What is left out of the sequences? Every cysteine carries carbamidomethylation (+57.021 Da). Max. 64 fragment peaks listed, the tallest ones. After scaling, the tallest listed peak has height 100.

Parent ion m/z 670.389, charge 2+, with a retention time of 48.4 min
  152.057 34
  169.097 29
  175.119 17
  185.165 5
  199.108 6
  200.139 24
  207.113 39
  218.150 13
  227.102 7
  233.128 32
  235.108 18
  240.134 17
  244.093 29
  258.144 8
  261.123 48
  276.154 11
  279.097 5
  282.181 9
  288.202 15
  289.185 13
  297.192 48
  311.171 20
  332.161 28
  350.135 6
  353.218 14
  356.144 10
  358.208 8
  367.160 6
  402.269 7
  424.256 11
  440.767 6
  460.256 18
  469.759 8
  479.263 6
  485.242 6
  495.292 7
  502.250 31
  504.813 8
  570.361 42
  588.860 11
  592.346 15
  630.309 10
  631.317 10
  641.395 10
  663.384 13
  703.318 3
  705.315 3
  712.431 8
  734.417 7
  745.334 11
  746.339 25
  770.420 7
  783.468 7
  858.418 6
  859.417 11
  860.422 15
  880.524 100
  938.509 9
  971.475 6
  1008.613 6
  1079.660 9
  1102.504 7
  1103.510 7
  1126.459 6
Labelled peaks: y2+ +AK = 218.150, y3+ +A = 289.185, y4+ +L = 402.269, y6+ +PA = 570.361, y7+ +A = 641.395, y8+ +A = 712.431, y9+ +A = 783.468, y10+ +P = 880.524, y10++ = 440.767, y11+ +K = 1008.613, y11++ = 504.813, y12+ +A = 1079.660, y13++ +P = 588.860, b2+ +YP = 261.123, b3+ +A = 332.161, b4+ +K = 460.256, b8+ = 770.420, b10+ +PA = 938.509, b10++ = 469.759, y2-H2O+ = 200.139, a2+ = 233.128, int. PAA = 240.134, int. PAL = 282.181, int. PAK = 297.192, int. PAAA = 311.171, int. APAL = 353.218, int. PALAA = 424.256, int. PAAAPA = 479.263
Top candidate: YPAKPAAAPALAAK
Confidence: confident, 99%
Modified residues: none
Calculated mass: 1338.7660 Da
Matched intensity: 54%
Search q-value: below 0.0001
Protein match: EthD domain-containing protein (SPOA0343, Q5LKN8)
Protein's organism: Ruegeria pomeroyi
Measured neutral mass: 1338.763 Da

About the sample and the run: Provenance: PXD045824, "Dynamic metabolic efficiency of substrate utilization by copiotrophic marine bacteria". Species in the dataset: Alteromonas macleodii and Ruegeria pomeroyi DSS-3. Digestion enzyme: trypsin. Acquisition instrument: Orbitrap Fusion.